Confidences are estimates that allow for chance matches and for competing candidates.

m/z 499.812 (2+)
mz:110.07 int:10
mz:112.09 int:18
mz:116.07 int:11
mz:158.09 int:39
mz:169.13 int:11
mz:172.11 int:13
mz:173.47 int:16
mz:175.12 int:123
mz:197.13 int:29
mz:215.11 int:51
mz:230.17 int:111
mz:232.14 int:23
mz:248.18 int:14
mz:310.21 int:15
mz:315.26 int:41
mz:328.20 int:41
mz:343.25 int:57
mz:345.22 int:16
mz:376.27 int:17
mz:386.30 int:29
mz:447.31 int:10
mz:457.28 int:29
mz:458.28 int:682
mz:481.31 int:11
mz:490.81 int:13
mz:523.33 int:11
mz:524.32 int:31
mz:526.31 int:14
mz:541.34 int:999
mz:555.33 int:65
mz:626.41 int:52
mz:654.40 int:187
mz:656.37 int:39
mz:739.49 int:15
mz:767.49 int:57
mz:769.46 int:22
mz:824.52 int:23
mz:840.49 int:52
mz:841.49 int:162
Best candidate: (tmt)-IDPVIGR (confidence 0.50); alternatively (tmt)-LDPVIGR (confidence 0.50)
Observed mass: 997.609 Da
Peak identities, assuming the first: imm R-NH3 = 112.09; y1-NH3 = 158.09; PV-CO internal = 169.13; y1 = 175.12; PV internal = 197.13; y2-NH3 = 215.11; cleaved tag = 230.17; y2 = 232.14; PVI internal = 310.21; a1 = 315.26; y3-NH3 = 328.20; b1 = 343.25; y3 = 345.22; b2 = 458.28; prec-H2O^2 = 490.81; y5-NH3 = 524.32; y5 = 541.34; b3 = 555.33; a4 = 626.41; b4 = 654.40; y6 = 656.37; a5 = 739.49; b5 = 767.49

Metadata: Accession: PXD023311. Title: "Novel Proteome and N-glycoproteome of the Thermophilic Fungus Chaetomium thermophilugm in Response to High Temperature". Sampled organism(s): Thermochaetoides thermophila. Sample conditions: strain: CGMCC 3.17990; material: mycelium; medium: CCM medium; time: 3 days growth; temperature: 30, 50 and 55 °C mixed in one TMT set; fraction: 9. Proteins were proteolysed with trypsin. Run on Q Exactive Plus, fragmented with HCD.